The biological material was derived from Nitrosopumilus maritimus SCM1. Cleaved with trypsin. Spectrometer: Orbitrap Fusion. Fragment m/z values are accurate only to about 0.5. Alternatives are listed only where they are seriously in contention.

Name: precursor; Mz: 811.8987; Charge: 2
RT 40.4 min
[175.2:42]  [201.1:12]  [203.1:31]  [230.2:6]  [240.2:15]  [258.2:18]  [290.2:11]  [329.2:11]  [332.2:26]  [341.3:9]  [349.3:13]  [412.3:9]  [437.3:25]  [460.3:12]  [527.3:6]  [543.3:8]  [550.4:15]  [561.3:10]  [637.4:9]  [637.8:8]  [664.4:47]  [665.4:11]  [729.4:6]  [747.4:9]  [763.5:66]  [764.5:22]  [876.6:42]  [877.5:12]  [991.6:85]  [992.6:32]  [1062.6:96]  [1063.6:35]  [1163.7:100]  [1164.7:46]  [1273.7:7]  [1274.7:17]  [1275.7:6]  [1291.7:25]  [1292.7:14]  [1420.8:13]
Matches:
* MAEQTADIVNLFDR | 0.99
PTMs: none; Molecular formula: C69H111N19O24S; Calculated monoisotopic mass: 1621.7770 Da; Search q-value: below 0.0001; Taxon: Nitrosopumilus maritimus; Measured neutral mass: 1621.783 Da
Fragment annotation: 175.2: y1 or a2 | 203.1: b2 | 290.2: y2 | 332.2: b3 | 437.3: y3 | 460.3: b4 | 543.3: b5-H2O | 550.4: y4 | 561.3: b5 | 637.4: y11-H2O++ | 664.4: y5 | 665.4: y5 isotope | 729.4: b7-H2O | 747.4: b7 | 763.5: y6 | 764.5: y6 isotope | 876.6: y7 | 877.5: y7 isotope | 991.6: y8 | 992.6: y8 isotope | 1062.6: y9 | 1063.6: y9 isotope | 1163.7: y10 | 1164.7: y10 isotope | 1273.7: y11-H2O | 1274.7: y11-NH3 | 1275.7: y11-NH3 isotope | 1291.7: y11 | 1292.7: y11 isotope | 1420.8: y12